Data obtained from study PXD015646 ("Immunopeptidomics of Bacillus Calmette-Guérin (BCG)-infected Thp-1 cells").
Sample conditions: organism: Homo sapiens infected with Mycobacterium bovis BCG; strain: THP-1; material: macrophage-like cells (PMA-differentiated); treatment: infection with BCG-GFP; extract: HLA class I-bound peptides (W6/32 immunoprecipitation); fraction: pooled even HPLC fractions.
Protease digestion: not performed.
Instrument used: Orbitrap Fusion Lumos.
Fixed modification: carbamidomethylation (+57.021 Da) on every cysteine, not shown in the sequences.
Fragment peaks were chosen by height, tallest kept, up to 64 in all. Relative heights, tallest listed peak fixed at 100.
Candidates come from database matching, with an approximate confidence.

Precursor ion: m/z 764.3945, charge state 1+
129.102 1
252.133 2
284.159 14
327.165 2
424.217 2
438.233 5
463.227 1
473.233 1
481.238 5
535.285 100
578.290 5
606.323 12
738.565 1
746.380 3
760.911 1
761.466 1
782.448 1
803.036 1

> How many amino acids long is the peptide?
9 residues.

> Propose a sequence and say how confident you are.
SAAPPGPPA, 0.98

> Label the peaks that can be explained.
ion	m/z
internal PPG	252.133
y3	284.159
b4	327.165
b5	424.217
y5	438.233
b6-H2O	463.227
b6	481.238
y6	535.285
b7	578.290
y7	606.323
precursor-H2O	746.380